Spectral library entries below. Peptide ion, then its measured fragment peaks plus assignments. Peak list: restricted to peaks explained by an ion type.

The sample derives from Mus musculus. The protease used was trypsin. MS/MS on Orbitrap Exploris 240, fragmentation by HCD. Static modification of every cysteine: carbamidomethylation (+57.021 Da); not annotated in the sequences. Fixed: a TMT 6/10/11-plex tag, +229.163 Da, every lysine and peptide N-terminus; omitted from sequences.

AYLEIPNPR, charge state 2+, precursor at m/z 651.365
112.085 Th, 5 [immonium R-NH3]
136.074 Th, 5 [immonium Y]
158.090 Th, 5 [y1-NH3]
175.116 Th, 9 [y1]
212.100 Th, 12 [int PN]
230.166 Th, 29 [intact tag]
255.141 Th, 40 [y2-NH3]
272.168 Th, 19 [y2]
273.208 Th, 13 [a1]
277.151 Th, 3 [int YL]
301.202 Th, 20 [b1]
369.182 Th, 11 [y3-NH3]
406.191 Th, 4 [int YLE]
436.269 Th, 6 [a2]
464.263 Th, 24 [b2]
466.234 Th, 15 [y4-NH3]
483.260 Th, 22 [y4]
549.352 Th, 5 [a3]
577.346 Th, 25 [b3]
579.315 Th, 3 [y5-NH3]
596.342 Th, 34 [y5]
678.391 Th, 13 [a4]
706.385 Th, 100 [b4]
725.381 Th, 10 [y6]
791.473 Th, 9 [a5]
819.467 Th, 39 [b5]
838.464 Th, 12 [y7]
1001.524 Th, 21 [y8]
1030.561 Th, 8 [b7]
P(correct): 99%

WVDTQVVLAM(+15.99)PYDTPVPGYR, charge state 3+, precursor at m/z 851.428
136.074 Th, 7 [immonium Y]
155.079 Th, 5 [int PG]
175.116 Th, 10 [y1]
230.166 Th, 10 [intact tag]
376.145 Th, 10 [int PYD]
416.243 Th, 9 [b1]
475.222 Th, 23 [y4-NH3]
477.190 Th, 6 [int PYDT]
492.249 Th, 35 [y4]
515.311 Th, 11 [b2]
630.335 Th, 35 [b3]
688.365 Th, 29 [y6]
713.370 Th, 8 [b4-H2O]
731.380 Th, 16 [b4]
789.412 Th, 47 [y7]
831.442 Th, 11 [a5]
841.427 Th, 7 [b5-H2O]
859.437 Th, 100 [b5]
904.437 Th, 13 [y8]
930.511 Th, 8 [a6]
958.503 Th, 64 [b6]
1057.570 Th, 32 [b7]
1067.496 Th, 7 [y9]
1164.548 Th, 50 [y10]
1170.653 Th, 8 [b8]
1247.583 Th, 8 [y11-CH4SO]
1318.620 Th, 9 [y12-CH4SO]
1431.702 Th, 5 [y13-CH4SO]
P(correct): 99%